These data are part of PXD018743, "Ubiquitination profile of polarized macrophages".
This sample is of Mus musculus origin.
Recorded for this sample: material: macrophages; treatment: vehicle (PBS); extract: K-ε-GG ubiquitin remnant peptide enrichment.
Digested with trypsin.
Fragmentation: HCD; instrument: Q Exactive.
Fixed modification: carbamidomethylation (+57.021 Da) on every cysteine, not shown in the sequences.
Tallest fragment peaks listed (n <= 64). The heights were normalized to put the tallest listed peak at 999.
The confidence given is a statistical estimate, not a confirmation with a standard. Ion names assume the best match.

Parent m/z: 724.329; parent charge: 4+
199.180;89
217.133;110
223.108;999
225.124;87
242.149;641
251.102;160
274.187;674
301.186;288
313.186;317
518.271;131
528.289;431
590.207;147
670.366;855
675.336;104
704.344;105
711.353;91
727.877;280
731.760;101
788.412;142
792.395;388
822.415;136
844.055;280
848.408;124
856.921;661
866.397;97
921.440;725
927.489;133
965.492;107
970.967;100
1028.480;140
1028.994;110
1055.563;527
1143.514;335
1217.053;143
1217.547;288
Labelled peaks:
- y2, 274.187
- y10 2+, 670.366
- y11 2+, 727.877
- y12 2+, 792.395
- y13 2+, 856.921
- y14 2+, 921.440
- y15 2+, 970.967
- y16 2+, 1028.480
- y18 2+, 1143.514
- y19 2+, 1217.053
- y20 3+, 844.055
- b2, 251.102
- y13-NH3 2+, 848.408
- a2, 223.108
- int PFDDD, 590.207
- y19 2+ iso1, 1217.547
Sequence: SYNPFDDDVEEEDTRPAPWK(+114.04)DVR (99%)
Chemical formula: C125H180N34O46
Calculated mass: 2893.2791 Da
Share of listed intensity explained: 63%
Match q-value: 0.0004
Protein: Synaptosomal-associated protein 29 (Snap29, Q9ERB0)
Position in protein: 7-29
Taxon: Mus musculus
Residues whose order the peaks leave open: S1-Y2, T14-D21, V22-R23